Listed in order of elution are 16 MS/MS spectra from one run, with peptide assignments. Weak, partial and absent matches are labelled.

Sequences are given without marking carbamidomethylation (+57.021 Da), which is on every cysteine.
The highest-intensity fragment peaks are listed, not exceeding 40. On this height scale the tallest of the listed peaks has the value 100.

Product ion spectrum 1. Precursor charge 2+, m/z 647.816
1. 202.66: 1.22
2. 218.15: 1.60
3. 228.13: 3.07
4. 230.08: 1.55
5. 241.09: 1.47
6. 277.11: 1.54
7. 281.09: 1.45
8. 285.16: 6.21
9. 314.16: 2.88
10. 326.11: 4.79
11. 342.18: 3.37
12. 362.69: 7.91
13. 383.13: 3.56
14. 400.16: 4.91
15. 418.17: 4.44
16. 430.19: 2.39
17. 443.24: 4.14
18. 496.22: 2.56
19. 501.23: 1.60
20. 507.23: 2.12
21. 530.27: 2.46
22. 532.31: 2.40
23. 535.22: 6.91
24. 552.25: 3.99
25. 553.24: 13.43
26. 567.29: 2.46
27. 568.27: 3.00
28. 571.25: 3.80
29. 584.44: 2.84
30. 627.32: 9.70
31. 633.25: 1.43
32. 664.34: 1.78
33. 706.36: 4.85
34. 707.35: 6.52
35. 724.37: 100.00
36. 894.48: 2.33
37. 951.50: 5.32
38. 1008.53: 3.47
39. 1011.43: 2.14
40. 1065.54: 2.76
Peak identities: 443.24 y4; 530.27 y5 +S; 627.32 y6 +P; 724.37 y7 +P; 362.69 y7++; 894.48 y8 +K(ac); 951.50 y9 +G; 1008.53 y10 +G; 1065.54 y11 +G; 230.08 b3 +GGN(deam); 571.25 b7; 706.36 y7-H2O; 707.35 y7-NH3; 326.11 b5-H2O; 383.13 b6-H2O; 553.24 b7-H2O; 228.13 int GK(ac); 285.16 int GGK(ac); 342.18 int GGGK(ac)
Possible identities:
1. GGN(deam)GGGK(ac)PPSGPNR | 80%
2. GGNGGGK(ac)PPSGPNR isolated at M+1 | 5%
A deamidated peptide is hard to tell from a heavier isotope of the unmodified one.
Observed mass: 1293.617 Da

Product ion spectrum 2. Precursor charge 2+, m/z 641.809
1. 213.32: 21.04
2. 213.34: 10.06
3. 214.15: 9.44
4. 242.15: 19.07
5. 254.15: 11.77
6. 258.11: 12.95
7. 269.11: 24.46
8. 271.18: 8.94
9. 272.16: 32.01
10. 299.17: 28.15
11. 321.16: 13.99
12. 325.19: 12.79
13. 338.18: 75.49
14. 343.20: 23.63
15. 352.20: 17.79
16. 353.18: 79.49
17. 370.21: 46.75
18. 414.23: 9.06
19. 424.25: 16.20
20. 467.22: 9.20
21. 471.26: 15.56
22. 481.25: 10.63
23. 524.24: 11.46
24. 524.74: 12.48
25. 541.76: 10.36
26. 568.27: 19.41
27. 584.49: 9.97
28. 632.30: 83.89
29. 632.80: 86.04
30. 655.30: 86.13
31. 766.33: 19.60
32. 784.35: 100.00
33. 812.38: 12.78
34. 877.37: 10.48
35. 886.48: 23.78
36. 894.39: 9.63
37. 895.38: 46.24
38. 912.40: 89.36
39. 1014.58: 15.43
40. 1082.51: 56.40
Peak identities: 338.18 y2 +YR; 467.22 y3 +E; 568.27 y4 +T; 655.30 y5 +S; 784.35 y6 +E; 912.40 y7 +Q; 1082.51 y8 +K(ac); 541.76 y8++; 370.21 b3 +QAK(ac); 321.16 y2-NH3; 766.33 y6-H2O; 894.39 y7-H2O; 895.38 y7-NH3; 352.20 b3-H2O; 353.18 b3-NH3; 632.30 prec-H2O++; 632.80 prec-NH3++; 214.15 int AK(ac)-CO; 242.15 int AK(ac); 258.11 int QE; 271.18 int K(ac)Q-CO; 299.17 int K(ac)Q
Possible identities:
1. QAK(ac)QESTEYR isolated at M+1 | 99%
Mods: acetylation on K3 | Elemental formula: C53H84N16O21 | Bond coverage: 7 of 9 | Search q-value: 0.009 | Observed mass: 1281.603 Da (M+1 peak)

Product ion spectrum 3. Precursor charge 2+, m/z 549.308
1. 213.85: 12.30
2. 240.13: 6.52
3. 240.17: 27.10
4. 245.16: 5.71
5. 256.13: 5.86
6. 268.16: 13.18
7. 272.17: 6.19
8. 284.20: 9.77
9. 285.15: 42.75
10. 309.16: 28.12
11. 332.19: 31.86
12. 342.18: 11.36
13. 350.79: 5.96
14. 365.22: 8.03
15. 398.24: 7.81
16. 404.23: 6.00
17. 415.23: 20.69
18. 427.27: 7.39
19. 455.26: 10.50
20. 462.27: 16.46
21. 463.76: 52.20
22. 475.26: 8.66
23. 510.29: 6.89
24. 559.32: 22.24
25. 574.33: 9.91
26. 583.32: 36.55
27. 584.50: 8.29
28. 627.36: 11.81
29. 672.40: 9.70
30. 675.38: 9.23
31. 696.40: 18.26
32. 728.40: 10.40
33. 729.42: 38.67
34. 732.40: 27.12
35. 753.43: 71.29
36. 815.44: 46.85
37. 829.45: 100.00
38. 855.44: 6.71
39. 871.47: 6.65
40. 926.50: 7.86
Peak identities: 404.23 y4; 475.26 y5 +A; 574.33 y6 +V; 675.38 y7 +T; 732.40 y8 +G; 829.45 y9 +P; 415.23 y9++; 926.50 y10 +P; 463.76 y10++; 268.16 b2 +K(ac)P; 365.22 b3 +P; 240.17 a2; 256.13 int PGT
Possible identities:
1. K(ac)PPGTVAGTAR isolated at M+1 | 90%
Mods: acetylation on K1 | Elemental formula: C47H81N15O15 | Bond coverage: 7 of 10 | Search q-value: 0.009 | Observed mass: 1096.601 Da (M+1 peak)

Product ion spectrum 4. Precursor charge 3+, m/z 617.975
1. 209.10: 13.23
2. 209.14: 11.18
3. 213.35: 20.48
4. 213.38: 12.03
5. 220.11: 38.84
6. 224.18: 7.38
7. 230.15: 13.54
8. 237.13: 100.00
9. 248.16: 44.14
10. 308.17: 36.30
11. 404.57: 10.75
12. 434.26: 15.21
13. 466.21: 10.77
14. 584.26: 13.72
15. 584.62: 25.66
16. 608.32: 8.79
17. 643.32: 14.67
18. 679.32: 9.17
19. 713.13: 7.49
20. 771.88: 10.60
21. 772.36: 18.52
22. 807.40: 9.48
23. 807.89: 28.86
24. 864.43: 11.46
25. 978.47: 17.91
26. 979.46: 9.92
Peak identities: 248.16 y2 +TK; 434.26 y4 +SV; 864.43 y8; 978.47 y9 +N; 643.32 y11++ +K(ac)H; 771.88 y14++ +AAD; 807.40 y15++ +A; 237.13 b2 +VH; 308.17 b3 +A; 230.15 y2-H2O; 209.14 a2; 209.10 int HA
Possible identities:
1. VHAAADK(ac)HNSVEDSVTK isolated at M+2 | 90%
Mods: acetylation on K7 | Elemental formula: C77H124N24O29 | Bond coverage: 7 of 16 | Observed mass: 1850.903 Da (M+2 peak)

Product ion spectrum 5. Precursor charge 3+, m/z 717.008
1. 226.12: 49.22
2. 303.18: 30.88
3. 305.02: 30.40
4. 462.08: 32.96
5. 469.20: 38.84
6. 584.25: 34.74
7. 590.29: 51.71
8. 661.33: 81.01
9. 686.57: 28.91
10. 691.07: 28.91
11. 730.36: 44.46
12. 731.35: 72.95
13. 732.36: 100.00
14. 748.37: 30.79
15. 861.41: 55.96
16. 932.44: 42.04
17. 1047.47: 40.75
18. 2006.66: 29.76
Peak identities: 303.18 y2 +QR; 590.29 y5 +SAE; 661.33 y6 +A; 732.36 y7 +A; 861.41 y8 +E; 932.44 y9 +A; 1047.47 y10 +D; 748.37 b6; 730.36 b6-H2O; 731.35 b6-NH3; 226.12 int PQ; 469.20 int PQQD
Possible identities:
1. QQHPSK(ac)PQQDAEAASAEQR isolated at M+1 | 90%
Mods: acetylation on K6 | Elemental formula: C87H138N30O34 | Bond coverage: 8 of 18 | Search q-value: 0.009 | Observed mass: 2148.002 Da (M+1 peak)

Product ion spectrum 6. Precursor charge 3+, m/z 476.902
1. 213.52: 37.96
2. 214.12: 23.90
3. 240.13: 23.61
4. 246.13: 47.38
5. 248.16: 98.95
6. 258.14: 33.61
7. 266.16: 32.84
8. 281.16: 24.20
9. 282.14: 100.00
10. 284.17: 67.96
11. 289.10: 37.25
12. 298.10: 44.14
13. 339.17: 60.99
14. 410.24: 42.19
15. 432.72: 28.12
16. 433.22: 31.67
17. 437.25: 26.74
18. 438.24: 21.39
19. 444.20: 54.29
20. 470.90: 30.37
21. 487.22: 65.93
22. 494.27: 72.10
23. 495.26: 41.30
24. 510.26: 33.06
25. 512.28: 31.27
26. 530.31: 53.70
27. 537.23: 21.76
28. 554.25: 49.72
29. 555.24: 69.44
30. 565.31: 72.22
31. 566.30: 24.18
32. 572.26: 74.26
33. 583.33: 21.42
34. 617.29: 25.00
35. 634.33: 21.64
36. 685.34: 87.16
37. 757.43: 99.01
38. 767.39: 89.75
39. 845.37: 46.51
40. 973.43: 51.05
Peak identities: 284.17 y2 +HK; 444.20 y3 +C; 572.26 y4 +Q; 685.34 y5 +I; 845.37 y6 +C; 973.43 y8 +GA; 487.22 y8++; 512.28 b5; 583.33 b6 +A; 266.16 y2-H2O; 554.25 y4-H2O; 555.24 y4-NH3; 281.16 b2-H2O; 282.14 b2-NH3; 339.17 b3-NH3; 437.25 b4-H2O; 438.24 b4-NH3; 494.27 b5-H2O; 495.26 b5-NH3; 565.31 b6-H2O; 470.90 prec-NH3+++; 214.12 int GVG; 289.10 int QC; 298.10 int CH
Possible identities:
1. QK(ac)GVGACIQCHK isolated at M+1 | 98%
Mods: acetylation on K2 | Elemental formula: C58H98N20O18S2 | Bond coverage: 7 of 11 | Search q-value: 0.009 | Observed mass: 1427.684 Da (M+1 peak)

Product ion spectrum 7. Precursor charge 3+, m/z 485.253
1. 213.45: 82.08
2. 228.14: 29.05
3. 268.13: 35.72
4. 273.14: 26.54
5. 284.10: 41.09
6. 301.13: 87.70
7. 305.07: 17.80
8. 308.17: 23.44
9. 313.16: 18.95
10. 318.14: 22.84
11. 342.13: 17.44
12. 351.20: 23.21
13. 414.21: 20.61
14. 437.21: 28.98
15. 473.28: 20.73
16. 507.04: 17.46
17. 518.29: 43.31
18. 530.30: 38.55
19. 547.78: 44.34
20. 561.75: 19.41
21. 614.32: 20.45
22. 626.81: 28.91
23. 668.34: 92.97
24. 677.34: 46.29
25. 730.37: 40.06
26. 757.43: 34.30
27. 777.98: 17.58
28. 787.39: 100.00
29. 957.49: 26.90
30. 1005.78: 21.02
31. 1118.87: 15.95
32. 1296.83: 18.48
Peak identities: 518.29 y4; 730.37 y6 +PD; 787.39 y7 +G; 957.49 y8 +K(ac); 547.78 y9++ +H; 626.81 y11++ +SA; 677.34 y12++ +T; 668.34 y12-H2O++
Possible identities:
1. VTSAHK(ac)GPDETLR isolated at M+1 | 99%
Mods: acetylation on K6 | Elemental formula: C61H101N19O22 | Bond coverage: 7 of 12 | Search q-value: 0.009 | Observed mass: 1452.737 Da (M+1 peak)

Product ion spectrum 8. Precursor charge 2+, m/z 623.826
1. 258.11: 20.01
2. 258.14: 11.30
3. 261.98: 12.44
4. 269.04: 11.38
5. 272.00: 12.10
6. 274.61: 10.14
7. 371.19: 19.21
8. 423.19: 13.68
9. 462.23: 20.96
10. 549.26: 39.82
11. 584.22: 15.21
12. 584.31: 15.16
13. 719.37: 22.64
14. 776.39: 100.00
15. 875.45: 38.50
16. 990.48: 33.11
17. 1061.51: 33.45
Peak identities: 462.23 y4; 549.26 y5 +S; 719.37 y6 +K(ac); 776.39 y7 +G; 875.45 y8 +V; 990.48 y9 +D; 1061.51 y10 +A; 371.19 b4; 258.11 int AAD
Possible identities:
1. LAADVGK(ac)SGTER isolated at M+1 | 99%
Mods: acetylation on K7 | Elemental formula: C51H88N16O20 | Bond coverage: 7 of 11 | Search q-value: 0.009 | Observed mass: 1245.637 Da (M+1 peak)

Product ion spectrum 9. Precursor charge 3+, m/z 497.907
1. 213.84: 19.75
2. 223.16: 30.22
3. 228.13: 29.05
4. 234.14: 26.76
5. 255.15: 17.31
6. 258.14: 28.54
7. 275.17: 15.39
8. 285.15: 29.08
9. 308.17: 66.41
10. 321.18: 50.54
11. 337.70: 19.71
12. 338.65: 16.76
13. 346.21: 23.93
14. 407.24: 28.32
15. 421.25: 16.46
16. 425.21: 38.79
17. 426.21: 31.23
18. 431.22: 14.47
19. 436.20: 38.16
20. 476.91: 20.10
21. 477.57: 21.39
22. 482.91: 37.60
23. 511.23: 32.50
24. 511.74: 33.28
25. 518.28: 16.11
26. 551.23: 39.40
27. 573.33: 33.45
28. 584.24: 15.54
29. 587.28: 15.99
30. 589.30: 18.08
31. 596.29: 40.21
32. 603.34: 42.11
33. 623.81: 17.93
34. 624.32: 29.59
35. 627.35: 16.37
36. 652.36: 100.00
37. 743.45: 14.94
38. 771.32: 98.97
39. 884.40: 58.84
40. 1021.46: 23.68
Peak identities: 234.14 y2 +SK; 321.18 y3 +S; 436.20 y4 +D; 551.23 y5 +D; 771.32 y7 +GY; 884.40 y8 +I; 1021.46 y9 +H; 511.23 y9++; 596.29 y10++ +K(ac); 587.28 y10-H2O++; 589.30 b5-H2O; 308.17 int HIG; 407.24 int VK(ac)H; 421.25 int K(ac)HI
Possible identities:
1. EAVK(ac)HIGYDDSSK isolated at M+1 | 99%
Mods: acetylation on K4 | Elemental formula: C64H99N17O24 | Bond coverage: 8 of 12 | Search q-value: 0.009 | Observed mass: 1490.699 Da (M+1 peak)

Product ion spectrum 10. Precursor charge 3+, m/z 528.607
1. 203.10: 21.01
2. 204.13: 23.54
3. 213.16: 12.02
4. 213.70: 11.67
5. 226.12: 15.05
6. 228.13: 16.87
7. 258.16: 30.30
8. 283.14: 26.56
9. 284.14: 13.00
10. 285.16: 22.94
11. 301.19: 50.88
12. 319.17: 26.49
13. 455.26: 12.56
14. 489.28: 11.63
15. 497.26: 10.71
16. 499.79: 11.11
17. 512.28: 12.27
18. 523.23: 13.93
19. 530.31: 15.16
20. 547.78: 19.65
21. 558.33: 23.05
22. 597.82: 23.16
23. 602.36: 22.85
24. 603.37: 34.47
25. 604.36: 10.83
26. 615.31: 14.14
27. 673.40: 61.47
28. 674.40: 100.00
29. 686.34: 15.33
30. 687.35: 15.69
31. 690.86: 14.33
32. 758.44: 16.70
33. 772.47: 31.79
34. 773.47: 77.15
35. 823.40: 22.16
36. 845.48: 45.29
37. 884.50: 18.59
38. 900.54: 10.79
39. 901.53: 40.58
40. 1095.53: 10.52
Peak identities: 204.13 y2 +GK; 301.19 y3 +P; 615.31 y6 +AEN; 686.34 y7 +A; 823.40 y8 +H; 497.26 y9++ +K(ac); 547.78 y10++ +T; 203.10 b2 +TT; 687.35 y7 M+1
Possible identities:
1. TTWVTK(ac)HAAENPGK isolated at M+2 | 99%
Mods: acetylation on K6 | Elemental formula: C70H108N20O22 | Bond coverage: 8 of 13 | Observed mass: 1582.799 Da (M+2 peak)

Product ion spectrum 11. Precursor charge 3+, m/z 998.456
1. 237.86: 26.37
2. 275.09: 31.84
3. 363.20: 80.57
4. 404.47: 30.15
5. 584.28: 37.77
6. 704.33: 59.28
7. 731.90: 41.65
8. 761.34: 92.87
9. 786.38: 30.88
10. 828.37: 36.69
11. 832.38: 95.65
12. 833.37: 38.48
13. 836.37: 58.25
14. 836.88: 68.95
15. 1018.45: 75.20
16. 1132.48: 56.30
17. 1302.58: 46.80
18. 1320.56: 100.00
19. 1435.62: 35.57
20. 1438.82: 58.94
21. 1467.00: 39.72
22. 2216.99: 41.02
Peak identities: 363.20 y3 +STR; 704.33 y6 +PED; 761.34 y7 +G; 832.38 y8 +A; 1018.45 y10 +GE; 1132.48 y11 +N; 1302.58 y13 +GL; 836.37 y17++; 1320.56 b14; 836.88 b18-NH3++
Possible identities:
1. GPPHSK(ac)SGGGTGEEPGSQGLNGEAGPEDSTR isolated at M+2 | 90%
Mods: acetylation on K6 | Elemental formula: C120H187N39O51 | Bond coverage: 8 of 30 | Observed mass: 2992.346 Da (M+2 peak)

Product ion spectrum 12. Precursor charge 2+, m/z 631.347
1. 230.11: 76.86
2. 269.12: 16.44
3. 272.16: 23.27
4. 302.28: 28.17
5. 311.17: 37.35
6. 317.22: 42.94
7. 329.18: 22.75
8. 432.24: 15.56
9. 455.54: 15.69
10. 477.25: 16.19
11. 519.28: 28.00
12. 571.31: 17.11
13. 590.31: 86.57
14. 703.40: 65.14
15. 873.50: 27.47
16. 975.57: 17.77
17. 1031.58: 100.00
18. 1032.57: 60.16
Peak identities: 317.22 y3 +GLK; 432.24 y4 +D; 519.28 y5 +S; 590.31 y6 +A; 703.40 y7 +I; 873.50 y8 +K(ac); 1031.58 y10 +GT; 230.11 b2 +TQ; 571.31 y11-H2O++; 269.12 b3-H2O; 272.16 int TK(ac); 311.17 int GTK(ac)-H2O; 329.18 int GTK(ac)
Possible identities:
1. TQGTK(ac)IASDGLK isolated at M+1 | 99%
Mods: acetylation on K5 | Elemental formula: C53H93N15O20 | Bond coverage: 7 of 11 | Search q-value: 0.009 | Observed mass: 1260.679 Da (M+1 peak)

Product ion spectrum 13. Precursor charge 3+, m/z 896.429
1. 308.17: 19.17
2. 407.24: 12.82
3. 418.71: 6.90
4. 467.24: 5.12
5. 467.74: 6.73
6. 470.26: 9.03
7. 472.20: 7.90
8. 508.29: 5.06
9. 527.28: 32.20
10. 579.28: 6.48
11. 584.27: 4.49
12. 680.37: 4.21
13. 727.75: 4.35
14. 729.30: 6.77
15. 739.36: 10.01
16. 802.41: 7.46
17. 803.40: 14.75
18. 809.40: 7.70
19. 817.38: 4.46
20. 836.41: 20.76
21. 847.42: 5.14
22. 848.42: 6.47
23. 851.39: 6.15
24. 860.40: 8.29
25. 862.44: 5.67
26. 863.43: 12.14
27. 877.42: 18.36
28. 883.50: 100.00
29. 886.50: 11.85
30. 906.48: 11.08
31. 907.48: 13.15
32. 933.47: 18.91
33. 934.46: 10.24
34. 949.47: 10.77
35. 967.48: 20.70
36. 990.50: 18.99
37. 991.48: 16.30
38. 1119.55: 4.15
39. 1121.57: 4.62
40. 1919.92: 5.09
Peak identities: 470.26 y4; 527.28 y5 +G; 739.36 y7 +PD; 836.41 y8 +P; 418.71 y8++; 933.47 y9 +P; 467.24 y9++; 990.50 y10 +G; 308.17 b2 +K(ac)H; 407.24 b3 +V; 508.29 b4 +T; 680.37 b6 +TA; 967.48 b9 +EGT; 1121.57 b11 +PG; 851.39 y17-NH3++; 848.42 b8-H2O; 949.47 b9-H2O; 472.20 int PGTTD; 467.74 y9++ M+1
Possible identities:
1. K(ac)HVTTAEGTPGTTDQEGPPPDGPPEK isolated at M+2 | 98%
Mods: acetylation on K1 | Elemental formula: C114H177N31O44 | Bond coverage: 12 of 25 | Observed mass: 2686.265 Da (M+2 peak)

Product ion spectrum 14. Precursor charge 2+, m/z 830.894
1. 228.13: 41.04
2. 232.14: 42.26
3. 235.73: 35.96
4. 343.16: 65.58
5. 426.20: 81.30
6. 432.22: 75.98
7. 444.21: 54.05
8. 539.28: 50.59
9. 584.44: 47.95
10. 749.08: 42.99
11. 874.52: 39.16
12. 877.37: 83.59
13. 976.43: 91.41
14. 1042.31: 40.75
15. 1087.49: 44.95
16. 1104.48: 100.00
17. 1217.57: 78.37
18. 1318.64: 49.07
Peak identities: 232.14 y2 +GR; 432.22 y4 +AE; 877.37 y8; 976.43 y9 +V; 1104.48 y10 +Q; 1217.57 y11 +I; 1318.64 y12 +T; 343.16 b3 +N(deam)GK(ac); 444.21 b4 +T; 426.20 b4-H2O; 539.28 b5-H2O; 228.13 int GK(ac)
Possible identities:
1. N(deam)GK(ac)TIQVDNTDAEGR | 90%
Mods: deamidation on N1 and acetylation on K3 | Elemental formula: C66H109N21O29 | Bond coverage: 7 of 14 | Observed mass: 1659.773 Da

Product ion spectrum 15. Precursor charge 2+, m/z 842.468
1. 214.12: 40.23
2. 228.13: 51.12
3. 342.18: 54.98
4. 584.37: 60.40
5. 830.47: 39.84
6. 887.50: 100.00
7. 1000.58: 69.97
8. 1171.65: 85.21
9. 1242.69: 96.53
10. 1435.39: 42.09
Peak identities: 830.47 y8; 887.50 y9 +G; 1000.58 y10 +L; 1171.65 y12 +GN; 1242.69 y13 +A; 214.12 b2 +VN; 228.13 int GK(ac); 342.18 int NGK(ac)
Possible identities:
1. VNGK(ac)AGNLGGGVVTIER isolated at M+1 | 90%
Mods: acetylation on K4 | Elemental formula: C71H123N23O24 | Bond coverage: 6 of 16 | Observed mass: 1682.921 Da (M+1 peak)

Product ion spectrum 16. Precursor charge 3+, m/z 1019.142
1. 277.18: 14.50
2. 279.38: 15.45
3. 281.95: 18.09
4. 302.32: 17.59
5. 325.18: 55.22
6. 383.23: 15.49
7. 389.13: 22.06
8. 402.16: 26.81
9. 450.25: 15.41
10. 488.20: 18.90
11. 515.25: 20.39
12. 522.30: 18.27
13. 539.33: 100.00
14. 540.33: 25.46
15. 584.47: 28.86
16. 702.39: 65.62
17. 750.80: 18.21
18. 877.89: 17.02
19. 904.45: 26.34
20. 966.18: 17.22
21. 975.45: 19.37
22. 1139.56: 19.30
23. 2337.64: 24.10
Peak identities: 539.33 y5; 702.39 y6 +Y; 904.45 y8 +SD; 877.89 y15++; 402.16 b5; 515.25 b6 +I; 975.45 b10; 522.30 y5-NH3; 325.18 int PGK(ac); 389.13 int PMC; 488.20 int PMCV
Possible identities:
1. SGDAAIVDM(ox)VPGK(ac)PMCVESFSDYPPLGR isolated at M+2 | 90%
Mods: oxidation on M9 and acetylation on K13 | Elemental formula: C132H205N33O44S3 | Bond coverage: 7 of 27 | Observed mass: 3054.404 Da (M+2 peak)

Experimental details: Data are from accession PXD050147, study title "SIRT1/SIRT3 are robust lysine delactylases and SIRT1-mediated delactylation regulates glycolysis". Sample: Homo sapiens. The study asks whether the sirtuins SIRT1 and SIRT3 remove lysine lactylation (Kla) and which proteins they target. Proteins from wild-type, SIRT1 knockout and SIRT3 knockout HepG2 cells were digested, and lactylated or acetylated peptides were enriched with pan-specific antibodies and quantified. Sample conditions: strain: HepG2; material: cells; health: hepatoblastoma; genotype: wild type; extract: lysine acetylation peptide enrichment (pan anti-Kac). The proteins had been digested by trypsin. Data were collected with HCD fragmentation on Q Exactive HF.